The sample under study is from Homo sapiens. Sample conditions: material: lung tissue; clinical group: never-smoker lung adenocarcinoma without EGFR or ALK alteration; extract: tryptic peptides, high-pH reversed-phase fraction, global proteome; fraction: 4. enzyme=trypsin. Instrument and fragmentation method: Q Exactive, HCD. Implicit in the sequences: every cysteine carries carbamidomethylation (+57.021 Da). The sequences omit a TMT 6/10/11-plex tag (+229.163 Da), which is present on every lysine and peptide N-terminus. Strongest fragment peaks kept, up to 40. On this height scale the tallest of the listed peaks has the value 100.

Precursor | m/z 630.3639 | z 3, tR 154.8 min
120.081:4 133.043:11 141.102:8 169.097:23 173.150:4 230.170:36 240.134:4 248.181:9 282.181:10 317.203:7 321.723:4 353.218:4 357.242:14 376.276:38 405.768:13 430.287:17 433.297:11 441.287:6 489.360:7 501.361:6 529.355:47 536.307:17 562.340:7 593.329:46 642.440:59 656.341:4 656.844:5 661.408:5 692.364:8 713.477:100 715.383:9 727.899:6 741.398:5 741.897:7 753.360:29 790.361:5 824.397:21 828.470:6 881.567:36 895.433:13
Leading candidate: SLVLAPALAACGCK (secure)
Mods: only the fixed ones | Monoisotopic mass: 1888.0680 Da | Intensity explained: 79% | Bond coverage: 12 of 13 | Organism: Homo sapiens | Neutral mass: 1888.070 Da | Cleavage: one end was not made by the enzyme
Fragment annotation:
120.081 4 ?
133.043 11 immonium C(cam)
141.102 8 internal-AP-CO
169.097 23 internal-AP
173.150 4 ?
230.170 36 cleaved tag
240.134 4 internal-APA
248.181 9 ?
282.181 10 internal-LAP
317.203 7 b(1)+
321.723 4 ?
353.218 4 internal-LAPA
357.242 14 ?
376.276 38 y(1)+
405.768 13 ?
430.287 17 b(2)+
433.297 11 ?
441.287 6 ?
489.360 7 ?
501.361 6 a(3)+
529.355 47 b(3)+
536.307 17 y(2)+
562.340 7 ?
593.329 46 y(3)+
642.440 59 b(4)+
656.341 4 ?
656.844 5 ?
661.408 5 ?
692.364 8 ?
713.477 100 b(5)+
715.383 9 ?
727.899 6 ?
741.398 5 ?
741.897 7 ?
753.360 29 y(4)+
790.361 5 ?
824.397 21 y(5)+
828.470 6 ?
881.567 36 b(7)+
895.433 13 y(6)+